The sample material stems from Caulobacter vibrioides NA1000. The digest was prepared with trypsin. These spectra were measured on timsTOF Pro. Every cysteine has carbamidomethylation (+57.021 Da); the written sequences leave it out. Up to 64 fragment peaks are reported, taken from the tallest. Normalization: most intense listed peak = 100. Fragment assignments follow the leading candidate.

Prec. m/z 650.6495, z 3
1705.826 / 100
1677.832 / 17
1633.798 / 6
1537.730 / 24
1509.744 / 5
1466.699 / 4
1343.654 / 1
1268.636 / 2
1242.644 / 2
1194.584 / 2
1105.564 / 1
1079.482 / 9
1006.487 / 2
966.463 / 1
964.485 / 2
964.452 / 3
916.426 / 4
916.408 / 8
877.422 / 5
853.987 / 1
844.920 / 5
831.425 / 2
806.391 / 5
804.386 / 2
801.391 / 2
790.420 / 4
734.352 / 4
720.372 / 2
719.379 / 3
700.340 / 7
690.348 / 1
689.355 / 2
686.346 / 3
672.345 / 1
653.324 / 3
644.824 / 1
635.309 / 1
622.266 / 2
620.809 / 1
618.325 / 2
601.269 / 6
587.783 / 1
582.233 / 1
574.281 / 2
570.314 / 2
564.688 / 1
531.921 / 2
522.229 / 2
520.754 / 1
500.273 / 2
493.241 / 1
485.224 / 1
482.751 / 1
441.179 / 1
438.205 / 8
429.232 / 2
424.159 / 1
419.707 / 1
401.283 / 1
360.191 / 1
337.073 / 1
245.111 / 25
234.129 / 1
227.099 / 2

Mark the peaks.
y2-H2O 227.099 | y2 245.111 | b5 438.205 | b10-H2O++ 485.224 | b6 601.269 | b12++ 620.809 | a7 672.345 | b7 700.340 | b8 801.391 | y15++ 806.391 | b17-NH3++ 844.920 | b9 916.408 | b14 1466.699 | a15 1509.744 | b15 1537.730 | a17 1677.832 | b17 1705.826

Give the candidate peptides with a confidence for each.
HGSGVYVTDAPRPEAPAPE
Confidence: very high
Other candidates: none

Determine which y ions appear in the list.
y2 and y15.

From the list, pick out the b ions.
b5, b6, b7, b8, b9, b12, b14, b15 and b17.

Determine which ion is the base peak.
Peak at m/z 1705.826, assigned b17: the first 17 residues (HGSGVYVTDAPRPEAPA), charge 1+.